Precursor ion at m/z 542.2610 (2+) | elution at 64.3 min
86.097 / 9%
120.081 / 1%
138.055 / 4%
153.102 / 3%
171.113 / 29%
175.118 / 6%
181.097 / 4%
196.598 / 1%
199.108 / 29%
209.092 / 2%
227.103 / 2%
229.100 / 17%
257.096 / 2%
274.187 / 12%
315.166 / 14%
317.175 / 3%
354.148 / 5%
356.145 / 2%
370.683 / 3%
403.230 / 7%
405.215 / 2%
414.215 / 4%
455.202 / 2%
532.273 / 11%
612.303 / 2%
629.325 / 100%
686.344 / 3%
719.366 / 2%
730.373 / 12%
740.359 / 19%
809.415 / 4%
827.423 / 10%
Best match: C(pyrocam)LPTPEEVR
Reliability: fair, 75%
Alternatives: none of these (speculative, 25%)
Neutral mass: 1082.507 Da
Ions assigned: y1 = 175.118, y2 = 274.187, y3 = 403.230, y4 = 532.273, y5 = 629.325, y5(2+) = 315.166, y6 = 730.373, y7 = 827.423, y7(2+) = 414.215, b2 = 257.096, b3 = 354.148, b4 = 455.202, y5-17 = 612.303, y7-18 = 809.415, y7-18(2+) = 405.215, a2 = 229.100, PT-28 internal = 171.113, PT-18 internal = 181.097, PT internal = 199.108, PE-18 internal = 209.092, PE internal = 227.103, PEE internal = 356.145, Imm-L/I = 86.097

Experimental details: Source species: Sordaria macrospora. Sample details: strain: R19027 (wild type); genotype: wild type; genome: PRJNA391581; material: mycelium; time: 7 days; medium: BMM liquid medium; method: trypsin digestion, pH 8. The digest was prepared with trypsin.